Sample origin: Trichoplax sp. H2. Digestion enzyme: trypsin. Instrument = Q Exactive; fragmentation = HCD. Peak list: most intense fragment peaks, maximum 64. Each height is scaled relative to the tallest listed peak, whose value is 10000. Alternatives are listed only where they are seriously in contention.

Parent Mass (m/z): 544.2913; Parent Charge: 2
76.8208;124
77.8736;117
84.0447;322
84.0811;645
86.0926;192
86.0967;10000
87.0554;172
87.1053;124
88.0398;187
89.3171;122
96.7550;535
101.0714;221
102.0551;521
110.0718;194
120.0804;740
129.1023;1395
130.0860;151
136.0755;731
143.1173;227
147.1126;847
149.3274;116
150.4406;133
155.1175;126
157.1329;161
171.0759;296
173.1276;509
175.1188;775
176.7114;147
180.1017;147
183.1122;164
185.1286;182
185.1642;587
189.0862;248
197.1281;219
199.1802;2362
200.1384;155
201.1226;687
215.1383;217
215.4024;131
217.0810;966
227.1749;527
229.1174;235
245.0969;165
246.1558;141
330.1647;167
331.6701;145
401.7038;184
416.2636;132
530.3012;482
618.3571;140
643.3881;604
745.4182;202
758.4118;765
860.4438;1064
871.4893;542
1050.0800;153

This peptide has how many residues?
10 residues in total.

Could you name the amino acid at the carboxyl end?
Arginine, symbol R.

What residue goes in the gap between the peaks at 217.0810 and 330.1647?
For a gap of 113.0837, the match is leucine or isoleucine (L/I), with residue mass 113.0841.

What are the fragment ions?
175.1188	y1
246.1558	y2
416.2636	y4
530.3012	y5
643.3881	y6
758.4118	y7
871.4893	y8
217.0810	b2
330.1647	b3
189.0862	a2
201.1226	internal-DL-CO
229.1174	internal-DL
86.0967	L/I immonium
87.0554	N immonium
88.0398	D immonium

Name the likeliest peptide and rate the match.
- TDLDINAVAR	confident, 99%

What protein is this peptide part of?
AAA+ ATPase domain-containing protein (TRIADDRAFT_30182, B3S6M8, Trichoplax adhaerens), residues 486 to 495.

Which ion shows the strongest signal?
That peak, m/z 86.0967, is L/I immonium: the immonium ion of leucine or isoleucine.

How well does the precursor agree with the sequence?
We calculate m/z 544.2907, so the error is +1.0 ppm.